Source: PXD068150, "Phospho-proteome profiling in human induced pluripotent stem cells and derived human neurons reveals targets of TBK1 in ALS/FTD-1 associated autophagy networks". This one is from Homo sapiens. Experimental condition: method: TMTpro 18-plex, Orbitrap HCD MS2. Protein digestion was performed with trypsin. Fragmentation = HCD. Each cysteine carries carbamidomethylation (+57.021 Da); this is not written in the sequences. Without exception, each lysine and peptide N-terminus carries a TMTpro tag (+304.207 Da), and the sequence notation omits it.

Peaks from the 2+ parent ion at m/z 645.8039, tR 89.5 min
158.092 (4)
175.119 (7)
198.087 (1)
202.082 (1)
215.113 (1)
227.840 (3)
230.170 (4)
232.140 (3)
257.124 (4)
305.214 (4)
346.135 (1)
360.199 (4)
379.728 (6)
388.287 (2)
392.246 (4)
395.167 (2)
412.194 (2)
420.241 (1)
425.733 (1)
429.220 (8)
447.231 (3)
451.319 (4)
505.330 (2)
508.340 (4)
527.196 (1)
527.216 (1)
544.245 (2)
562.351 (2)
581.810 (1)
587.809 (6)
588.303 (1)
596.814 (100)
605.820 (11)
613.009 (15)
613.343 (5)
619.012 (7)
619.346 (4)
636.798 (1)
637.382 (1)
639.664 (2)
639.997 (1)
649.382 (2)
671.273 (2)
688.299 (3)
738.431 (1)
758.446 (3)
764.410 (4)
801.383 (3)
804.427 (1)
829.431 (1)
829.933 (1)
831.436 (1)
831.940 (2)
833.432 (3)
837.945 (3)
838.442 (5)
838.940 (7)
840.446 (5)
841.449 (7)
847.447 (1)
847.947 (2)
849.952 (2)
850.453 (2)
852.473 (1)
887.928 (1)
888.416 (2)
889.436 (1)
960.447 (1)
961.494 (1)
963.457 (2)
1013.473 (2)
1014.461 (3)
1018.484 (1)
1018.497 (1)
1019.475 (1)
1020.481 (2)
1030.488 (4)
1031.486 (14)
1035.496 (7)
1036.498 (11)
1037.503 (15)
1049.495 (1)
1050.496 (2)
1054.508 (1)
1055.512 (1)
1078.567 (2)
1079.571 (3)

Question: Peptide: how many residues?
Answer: Its length is 9 residues.

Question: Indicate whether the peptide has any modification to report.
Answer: Yes. What should be reported: phosphorylation on S6.

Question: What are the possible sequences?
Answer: {"SIGSDS(ph)QGR": "secure"}

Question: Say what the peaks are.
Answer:
ion	m/z
y1+	175.119
y2+	232.140
y3+	360.199
y4+	527.196
b1+	392.246
b2+	505.330
b3+	562.351
b4+	649.382
b5+	764.410
y1-NH3+	158.092
y2-NH3+	215.113
y4-H3PO4+	429.220
y5-H3PO4+	544.245
y7-H3PO4+	688.299
y8-H3PO4+	801.383
b6-H3PO4+	833.432
b7-H3PO4+	961.494
prec-H3PO4++	596.814
prec-H2O++	636.798
intact tag	305.214